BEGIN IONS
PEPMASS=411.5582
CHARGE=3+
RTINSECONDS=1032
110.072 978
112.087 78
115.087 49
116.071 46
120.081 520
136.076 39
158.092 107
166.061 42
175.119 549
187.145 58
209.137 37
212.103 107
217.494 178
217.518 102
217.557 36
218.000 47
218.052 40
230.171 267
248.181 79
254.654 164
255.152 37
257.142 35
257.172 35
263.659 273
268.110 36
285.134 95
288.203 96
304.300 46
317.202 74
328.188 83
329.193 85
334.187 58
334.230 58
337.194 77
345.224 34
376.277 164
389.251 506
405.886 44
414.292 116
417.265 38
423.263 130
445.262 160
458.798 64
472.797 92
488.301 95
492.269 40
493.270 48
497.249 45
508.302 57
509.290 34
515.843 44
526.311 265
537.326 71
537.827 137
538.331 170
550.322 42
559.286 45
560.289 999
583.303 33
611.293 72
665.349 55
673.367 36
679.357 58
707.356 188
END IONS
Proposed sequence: [+229.1629]-SQDFHTLR
Reliability: 99%
Modifications: a TMT 6/10/11-plex tag on the N-terminus | Molecular formula: C51[13C]4H86N15[15N]O16 | Precursor error: +1.3 ppm | Matched intensity: 67% | Cleavages seen: 7 of 7 | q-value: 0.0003
Fragment assignments:
| m/z | ion |
|---|---|
| 175.119 | y1 |
| 288.203 | y2 |
| 389.251 | y3 |
| 526.311 | y4 |
| 263.659 | y4^2 |
| 337.194 | y5^2 |
| 317.202 | b1 |
| 445.262 | b2 |
| 560.289 | b3 |
| 707.356 | b4 |
| 158.092 | y1-NH3 |
| 508.302 | y4-H2O |
| 254.654 | y4-H2O^2 |
| 328.188 | y5-H2O^2 |
| 417.265 | a2 |
| 405.886 | p-NH3^3 |
| 257.142 | int(FH-CO) |
| 285.134 | int(FH) |
| 110.072 | imm H |
| 112.087 | imm R-NH3 |
| 120.081 | imm F |
| 230.171 | tag ion |

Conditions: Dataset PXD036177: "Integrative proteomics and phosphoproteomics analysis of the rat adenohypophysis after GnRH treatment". The sample was sourced from Rattus norvegicus. Sample details: material: adenohypophysis; multiplexed conditions: negative control and GnRH (gonadorelin) treated. Digestion of the proteins employed trypsin. Spectra were recorded on Q Exactive HF using HCD fragmentation.